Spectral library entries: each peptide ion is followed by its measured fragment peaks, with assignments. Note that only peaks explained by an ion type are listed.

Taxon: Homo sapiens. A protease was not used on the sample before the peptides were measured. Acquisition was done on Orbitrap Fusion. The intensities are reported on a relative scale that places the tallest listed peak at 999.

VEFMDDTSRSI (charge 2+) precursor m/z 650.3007
120.081|196 "F immonium"
201.124|588 "a2"
229.118|329 "b2"
563.317|179 "y5"
678.341|185 "y6"
793.369|793 "y7"
924.415|543 "y8"
1071.491|999 "y9"
Confidence: 0.99

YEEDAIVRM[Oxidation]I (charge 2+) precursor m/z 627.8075
132.102|42 "y1"
136.076|999 "Y immonium"
265.118|770 "a2"
293.114|356 "b2"
470.310|230 "y4-CH4SO"
534.308|303 "y4"
583.394|158 "y5-CH4SO"
647.393|93 "y5"
654.432|256 "y6-CH4SO"
718.430|352 "y6"
769.460|463 "y7-CH4SO"
833.458|106 "y7"
898.503|881 "y8-CH4SO"
962.497|440 "y8"
1027.542|120 "y9-CH4SO"
Confidence: 0.99